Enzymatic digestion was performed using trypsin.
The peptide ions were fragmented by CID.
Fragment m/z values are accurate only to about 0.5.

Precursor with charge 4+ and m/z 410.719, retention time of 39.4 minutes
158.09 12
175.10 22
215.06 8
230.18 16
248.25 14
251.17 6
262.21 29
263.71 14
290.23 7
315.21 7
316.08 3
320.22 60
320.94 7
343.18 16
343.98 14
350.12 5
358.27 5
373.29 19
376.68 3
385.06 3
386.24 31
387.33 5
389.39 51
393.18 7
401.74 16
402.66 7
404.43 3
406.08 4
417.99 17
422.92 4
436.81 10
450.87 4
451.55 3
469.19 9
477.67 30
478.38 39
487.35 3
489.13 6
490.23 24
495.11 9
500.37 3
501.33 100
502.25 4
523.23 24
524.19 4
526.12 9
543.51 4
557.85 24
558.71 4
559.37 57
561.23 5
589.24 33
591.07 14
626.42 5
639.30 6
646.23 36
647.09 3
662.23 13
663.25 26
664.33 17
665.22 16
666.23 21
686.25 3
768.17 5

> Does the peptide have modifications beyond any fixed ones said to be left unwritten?
Yes (a TMT 6/10/11-plex tag on the N-terminus).

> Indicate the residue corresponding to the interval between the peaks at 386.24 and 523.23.
It works out to 136.99, which fits histidine (H) (residue mass 137.06).

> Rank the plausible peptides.
[TMT6plex]-GVHYWELHVDR, probability 99%

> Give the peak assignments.
y(1)-NH3 = 158.09, y(1) = 175.10, b(3)^2 = 262.21, y(4)^2 = 263.71, y(2) = 290.23, y(5)^2 = 320.22, a(2) = 358.27, y(8)^3 = 373.29, b(2) = 386.24, b(2)+i = 387.33, y(3) = 389.39, b(8)^3 = 417.99, b(5)^2 = 436.81, y(7)^2 = 477.67, b(6)^2 = 501.33, b(3) = 523.23, b(3)+i = 524.19, y(4) = 526.12, b(7)^2 = 557.85, y(8)^2 = 559.37, b(8)^2 = 626.42, y(5) = 639.30, b(4) = 686.25

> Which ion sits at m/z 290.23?
The peak at m/z 290.23 is assigned to y(2), which represents the last 2 residues (DR), charge 1+.

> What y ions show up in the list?
y1, y2, y3, y4, y5, y7 and y8.